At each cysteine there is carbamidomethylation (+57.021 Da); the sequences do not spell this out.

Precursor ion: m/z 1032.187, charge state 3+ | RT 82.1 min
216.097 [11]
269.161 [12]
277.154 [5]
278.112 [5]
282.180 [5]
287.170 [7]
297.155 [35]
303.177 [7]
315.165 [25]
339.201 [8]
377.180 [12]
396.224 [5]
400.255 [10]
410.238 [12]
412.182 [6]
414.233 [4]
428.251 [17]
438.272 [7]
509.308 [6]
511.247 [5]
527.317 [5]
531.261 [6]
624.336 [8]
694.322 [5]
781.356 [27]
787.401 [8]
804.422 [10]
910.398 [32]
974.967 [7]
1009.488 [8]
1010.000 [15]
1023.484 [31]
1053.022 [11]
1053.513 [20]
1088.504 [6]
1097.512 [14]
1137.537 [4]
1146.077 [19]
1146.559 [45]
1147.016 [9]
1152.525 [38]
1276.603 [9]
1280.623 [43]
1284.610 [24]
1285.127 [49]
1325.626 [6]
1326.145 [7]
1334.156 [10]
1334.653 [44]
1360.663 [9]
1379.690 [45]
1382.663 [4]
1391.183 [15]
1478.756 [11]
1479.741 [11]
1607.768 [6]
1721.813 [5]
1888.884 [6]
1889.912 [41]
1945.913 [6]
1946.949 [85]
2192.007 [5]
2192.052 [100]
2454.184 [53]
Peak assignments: 303.18 is y3 +GAR, 531.26 is y5 +NN, 694.32 is y6 +Y, 781.36 is y7 +S, 910.40 is y8 +E, 1023.48 is y9 +I, 1152.53 is y10 +E, 1280.62 is y11 +K, 1379.69 is y12 +V, 1478.76 is y13 +V, 1946.95 is y18, 1053.02 is y20^2 +SA, 2192.05 is y21 +S, 2454.18 is y23 +YV, 1284.61 is y24^2 +N, 1334.16 is y25^2 +V, 216.10 is b3 +GAS, 315.17 is b4 +V, 428.25 is b5 +I, 527.32 is b6 +V, 804.42 is b8 +NY, 1325.63 is y25-NH3^2, 297.16 is b4-H2O, 410.24 is b5-H2O, 509.31 is b6-H2O, 624.34 is b7-NH3, 787.40 is b8-NH3, 287.17 is a4, 400.26 is a5, 278.11 is int NY, 377.18 is int VNY, 412.18 is int PANE, 511.25 is int PANEV
Sequence: GASVIVNYVSSAGPANEVVKEIESYNNGAR - confident
PTMs: none | Molecular formula: C133H212N38O47 | Monoisotopic mass: 3093.5367 Da | Explained intensity: 64% | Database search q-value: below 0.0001 | From protein: Putative tetrahydroxynaphthalene reductase (teh, A7DWM4) | Organism: Sordaria macrospora

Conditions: The sample comes from Sordaria macrospora. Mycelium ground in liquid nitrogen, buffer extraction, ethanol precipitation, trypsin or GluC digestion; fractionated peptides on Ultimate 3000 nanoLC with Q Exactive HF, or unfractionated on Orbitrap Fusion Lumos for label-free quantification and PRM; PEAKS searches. Conditions of this sample: strain: R19027 (wild type); genotype: wild type; genome: PRJNA391581; material: mycelium; time: 7 days; medium: BMM liquid medium; method: trypsin digestion, pH 8. Digested with trypsin.